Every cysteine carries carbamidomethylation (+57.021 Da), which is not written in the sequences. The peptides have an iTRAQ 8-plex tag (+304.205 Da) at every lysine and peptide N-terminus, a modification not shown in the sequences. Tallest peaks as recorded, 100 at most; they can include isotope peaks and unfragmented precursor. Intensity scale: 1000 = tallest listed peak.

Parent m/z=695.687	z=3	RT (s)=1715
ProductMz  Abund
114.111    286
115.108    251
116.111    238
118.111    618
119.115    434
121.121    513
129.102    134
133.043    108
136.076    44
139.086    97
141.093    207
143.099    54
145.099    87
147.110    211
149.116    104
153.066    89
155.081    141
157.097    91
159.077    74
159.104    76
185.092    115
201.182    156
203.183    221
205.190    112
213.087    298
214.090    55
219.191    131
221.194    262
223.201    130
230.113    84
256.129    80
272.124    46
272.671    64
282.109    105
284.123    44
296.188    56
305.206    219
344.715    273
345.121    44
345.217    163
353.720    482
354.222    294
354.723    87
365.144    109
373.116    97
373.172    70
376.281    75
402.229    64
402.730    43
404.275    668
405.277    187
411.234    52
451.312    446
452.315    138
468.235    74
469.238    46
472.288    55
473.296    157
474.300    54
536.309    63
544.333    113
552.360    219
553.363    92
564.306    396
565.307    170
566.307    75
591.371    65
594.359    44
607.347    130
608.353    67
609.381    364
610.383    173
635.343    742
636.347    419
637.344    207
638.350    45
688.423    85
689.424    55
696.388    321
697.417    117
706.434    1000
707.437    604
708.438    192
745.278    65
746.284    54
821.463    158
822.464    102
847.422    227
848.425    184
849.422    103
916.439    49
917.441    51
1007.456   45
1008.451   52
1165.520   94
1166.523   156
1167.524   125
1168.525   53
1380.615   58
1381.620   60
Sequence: VCAPDCTGVDPGTK
Match probability: 0.99
Modifications: only the fixed ones
Molecular formula: C73[13C]14H145N23[15N]2O29S2
Calculated monoisotopic mass: 2084.0492 Da
Explained intensity: 75%
Backbone bonds with an ion: 11 of 13
From protein: Obstructor F2 (A0A6S4IPB2)
Protein positions: 22-35
Species: Penaeus vannamei
Measured neutral mass: 2084.039 Da
Residues the ladder does not order: P4-D5, T7-G8
Marked peaks: reporter at 114.111; reporter at 115.108; reporter at 116.111; reporter at 118.111; reporter at 119.115; reporter at 121.121; int GV-CO at 129.102; imm(C(cam)) at 133.043; int PG at 155.081; int GV at 157.097; int TG at 159.077; int PD-CO at 185.092; int PD at 213.087; int PD isotope at 214.090; int PGT at 256.129; int GVD at 272.124; int APD at 284.123; y3-H2O(2+) at 296.188; y4-H2O(2+) at 344.715; y4-H2O(2+) isotope at 345.217; y4(2+) at 353.720; y4(2+) isotope at 354.222; y4(2+) 2nd isotope at 354.723; int PDC at 373.116; a1 at 376.281; y5-H2O(2+) at 402.229; y5-H2O(2+) isotope at 402.730; b1 at 404.275; b1 isotope at 405.277; y5(2+) at 411.234; y1 at 451.312; y1 isotope at 452.315; a2 at 536.309; y2 at 552.360; y2 isotope at 553.363; b2 at 564.306; b2 isotope at 565.307; b2 2nd isotope at 566.307; y3-H2O at 591.371; a3 at 607.347; a3 isotope at 608.353; y3 at 609.381; y3 isotope at 610.383; b3 at 635.343; b3 isotope at 636.347; b3 2nd isotope at 637.344; b3 3rd isotope at 638.350; y4-H2O at 688.423; y4-H2O isotope at 689.424; y4 at 706.434; y4 isotope at 707.437; y4 2nd isotope at 708.438; y5 at 821.463; y5 isotope at 822.464; b5 at 847.422; b5 isotope at 848.425; b5 2nd isotope at 849.422; b6 at 1007.456; b6 isotope at 1008.451; b8 at 1165.520

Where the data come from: The origin of the sample is Penaeus vannamei. Digestion enzyme: trypsin. For these measurements the instrument was Q Exactive HF.